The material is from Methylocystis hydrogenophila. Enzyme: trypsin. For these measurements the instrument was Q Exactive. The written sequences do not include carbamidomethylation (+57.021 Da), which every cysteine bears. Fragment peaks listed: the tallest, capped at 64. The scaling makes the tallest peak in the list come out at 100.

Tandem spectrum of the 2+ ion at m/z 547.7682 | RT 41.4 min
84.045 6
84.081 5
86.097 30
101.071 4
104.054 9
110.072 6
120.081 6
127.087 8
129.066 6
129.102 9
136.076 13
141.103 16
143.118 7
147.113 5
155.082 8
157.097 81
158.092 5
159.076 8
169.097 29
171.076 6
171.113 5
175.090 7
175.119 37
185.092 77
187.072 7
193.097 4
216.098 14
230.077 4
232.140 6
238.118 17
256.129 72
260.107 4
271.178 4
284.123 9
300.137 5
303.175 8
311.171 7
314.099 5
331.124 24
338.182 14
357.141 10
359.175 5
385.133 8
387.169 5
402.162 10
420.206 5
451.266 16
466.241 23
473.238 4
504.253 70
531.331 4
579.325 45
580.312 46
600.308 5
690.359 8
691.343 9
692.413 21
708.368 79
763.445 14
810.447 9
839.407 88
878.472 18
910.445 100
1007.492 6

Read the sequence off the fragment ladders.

The precursor ion (m/z 547.7682, charge 2+) has a neutral mass of 1093.522 Da.

Reading the y ions from the C-terminus, with water plus a proton (19.018) as the start:
y1 175.119: +156.101 = R
y2 338.182: +163.063 = Y
y3 451.266: +113.084 = L/I
y4 580.312: +129.046 = E
y5 708.368: +128.056 = Q
y6 839.407: +131.039 = M
y7 910.445: +71.038 = A
y8 1007.492: +97.047 = P
From the last y ion up to MH+: 87.04 = S

b series | from N-terminus | start H+ (1.007):
b2 185.092: +184.085 = a gap, perhaps P + S
b3 256.129: +71.037 = A
b4 387.169: +131.040 = M

The assignment is SPAMQEIYR, and calculation gives its mass as 1093.523 Da. The ladders do not distinguish L from I.

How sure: 0.99
Peak identities:
84.045 → Imm-E-18
86.097 → Imm-L/I
101.071 → Imm-Q
104.054 → Imm-M
136.076 → Imm-Y
141.103 → int PA-28
157.097 → a2
158.092 → y1-17
169.097 → int PA
175.119 → y1
185.092 → b2
238.118 → b3-18
256.129 → b3
260.107 → int MQ
300.137 → int PAM
338.182 → y2
359.175 → a4
387.169 → b4
420.206 → y6^2
451.266 → y3
504.253 → y8^2
580.312 → y4
690.359 → y5-18
691.343 → y5-17
708.368 → y5
839.407 → y6
910.445 → y7
1007.492 → y8
Further peaks fit a co-eluting peptide: TNDAIIYAGR/2 at m/z 547.28, with b2 216.098, y2 232.140, y3 303.175, b3 331.124, b4 402.162, y4 466.241, y5 579.325, y6 692.413, y7 763.445, y8 878.472